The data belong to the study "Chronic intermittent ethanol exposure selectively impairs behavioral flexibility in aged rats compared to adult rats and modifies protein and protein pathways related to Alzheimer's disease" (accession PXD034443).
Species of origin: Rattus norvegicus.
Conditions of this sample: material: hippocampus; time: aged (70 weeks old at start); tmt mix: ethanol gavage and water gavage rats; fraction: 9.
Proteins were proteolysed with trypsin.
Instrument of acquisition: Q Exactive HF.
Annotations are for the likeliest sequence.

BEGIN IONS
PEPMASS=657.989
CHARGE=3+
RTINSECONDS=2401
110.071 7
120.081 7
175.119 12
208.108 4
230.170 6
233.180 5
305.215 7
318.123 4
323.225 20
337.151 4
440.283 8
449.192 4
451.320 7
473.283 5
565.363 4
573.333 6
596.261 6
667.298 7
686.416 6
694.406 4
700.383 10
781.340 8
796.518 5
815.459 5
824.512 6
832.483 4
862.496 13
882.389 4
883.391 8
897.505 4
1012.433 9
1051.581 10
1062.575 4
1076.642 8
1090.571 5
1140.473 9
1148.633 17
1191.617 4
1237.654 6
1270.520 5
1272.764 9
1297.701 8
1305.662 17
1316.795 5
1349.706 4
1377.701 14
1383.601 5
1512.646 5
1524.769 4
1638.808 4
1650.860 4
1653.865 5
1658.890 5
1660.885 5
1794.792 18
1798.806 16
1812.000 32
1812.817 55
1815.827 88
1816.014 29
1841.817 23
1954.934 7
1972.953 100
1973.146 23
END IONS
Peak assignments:
Imm-F 120.08
y(1) 175.12
intact tag 305.22
y(2)-NH3 318.12
y(3) 449.19
b(2)-NH3 573.33
y(4) 596.26
y(5) 667.30
b(3)-NH3 686.42
y(6) 781.34
b(4)-NH3 815.46
b(4) 832.48
y(7) 882.39
a(6) 1062.58
b(6) 1090.57
y(9) 1140.47
b(7) 1191.62
b(8) 1305.66
Candidate peptides:
  (tmtpro)-RELEEETNAFNC(cam)R 90%
Elemental formula: C75[13C]7H131N23[15N]2O29S | Calculated monoisotopic mass: 1970.9441 Da | Intensity explained: 16% | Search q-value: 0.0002 | Taxon: Rattus norvegicus